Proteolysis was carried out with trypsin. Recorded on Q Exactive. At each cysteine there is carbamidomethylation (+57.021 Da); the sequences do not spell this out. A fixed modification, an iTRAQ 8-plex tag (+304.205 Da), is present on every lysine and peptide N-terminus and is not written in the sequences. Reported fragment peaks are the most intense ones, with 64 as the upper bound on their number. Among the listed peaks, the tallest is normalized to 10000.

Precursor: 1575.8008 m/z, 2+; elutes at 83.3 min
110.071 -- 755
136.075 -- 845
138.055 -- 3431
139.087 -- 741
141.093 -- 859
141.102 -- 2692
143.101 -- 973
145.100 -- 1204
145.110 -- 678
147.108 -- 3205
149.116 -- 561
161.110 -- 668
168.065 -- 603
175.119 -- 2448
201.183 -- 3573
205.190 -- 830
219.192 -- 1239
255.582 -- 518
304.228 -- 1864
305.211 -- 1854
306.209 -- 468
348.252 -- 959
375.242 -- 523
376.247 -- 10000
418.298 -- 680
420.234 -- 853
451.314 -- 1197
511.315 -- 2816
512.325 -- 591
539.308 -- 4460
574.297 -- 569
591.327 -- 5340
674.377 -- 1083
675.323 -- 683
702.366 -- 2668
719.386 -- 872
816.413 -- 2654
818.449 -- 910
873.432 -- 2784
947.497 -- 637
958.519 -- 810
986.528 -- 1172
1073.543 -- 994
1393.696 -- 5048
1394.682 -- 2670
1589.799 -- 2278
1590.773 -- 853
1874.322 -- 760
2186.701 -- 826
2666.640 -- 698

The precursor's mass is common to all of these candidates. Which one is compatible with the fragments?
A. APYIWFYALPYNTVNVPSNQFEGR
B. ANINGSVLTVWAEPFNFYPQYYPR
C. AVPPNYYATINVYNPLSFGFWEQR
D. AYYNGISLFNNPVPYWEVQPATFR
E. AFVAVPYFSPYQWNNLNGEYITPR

Select D (AYYNGISLFNNPVPYWEVQPATFR). Ion types: b and y; matched: 2 for A, 2 for B, 2 for C, 14 for D and 2 for E.

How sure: 0.99
Explained peaks: {"b(1)": 376.247, "y(5)": 591.327, "y(11)": 1393.696, "b(2)": 539.308, "a(2)": 511.315, "b(5)": 873.432, "b(3)": 702.366, "b(4)": 816.413, "y(1)": 175.119, "y(13)": 1589.799, "intact tag": 305.211, "b(6)": 986.528, "a(3)": 674.377, "b(7)": 1073.543, "a(1)": 348.252, "y(7)": 818.449, "y(6)": 719.386, "Y immonium": 136.075, "a(6)": 958.519, "y(8)": 947.497, "y(5)-NH3": 574.297}